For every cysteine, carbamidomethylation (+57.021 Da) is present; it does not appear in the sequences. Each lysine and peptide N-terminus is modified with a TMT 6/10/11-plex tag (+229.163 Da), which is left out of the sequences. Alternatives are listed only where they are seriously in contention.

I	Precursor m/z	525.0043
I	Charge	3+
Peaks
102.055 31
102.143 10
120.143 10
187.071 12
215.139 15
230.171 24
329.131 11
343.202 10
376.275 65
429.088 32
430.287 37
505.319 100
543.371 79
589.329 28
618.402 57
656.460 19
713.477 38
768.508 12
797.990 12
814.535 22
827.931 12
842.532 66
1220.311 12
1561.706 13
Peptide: SILIGEILEK (prob. 0.99)
Formula: C67[13C]8H131N13[15N]2O20
Calculated monoisotopic mass: 1571.9904 Da
Error: +0.4 ppm
Explained intensity: 64%
From protein: mRNA cap guanine-N(7) methyltransferase (Rnmt, Q5U2U7)
Protein positions: 166-175
Taxon: Rattus norvegicus
Observed mass: 1571.991 Da
Order taken from the database: S1-I2, E6-I7
Ion assignments:
mz,ion
102.055,imm E
187.071,internal GE
230.171,intact tag
376.275,y1
430.287,b2
505.319,y2
543.371,b3
618.402,y3
656.460,b4
713.477,b5

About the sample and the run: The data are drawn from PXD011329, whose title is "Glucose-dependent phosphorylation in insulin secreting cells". Taxon: Rattus norvegicus. The study asks how glucose stimulation changes protein phosphorylation and kinase activity over time in insulin-secreting rat beta-cells. INS-1E cells were exposed to high glucose (16.7 mM) or kept at low glucose (2.5 mM) for 5, 30 and 60 min. Samples were TMT10plex-multiplexed, so each run holds several conditions, and both phospho-enriched and non-enriched fractions were analysed. Sample details: strain: INS-1E; material: cell lysate; medium: Krebs-Ringer bicarbonate HEPES buffer; multiplexed conditions: high glucose 16.7 mM and low glucose 2.5 mM at 5, 30 and 60 min. Peptides were produced with trypsin as the protease. The spectra were recorded on LTQ Orbitrap Elite.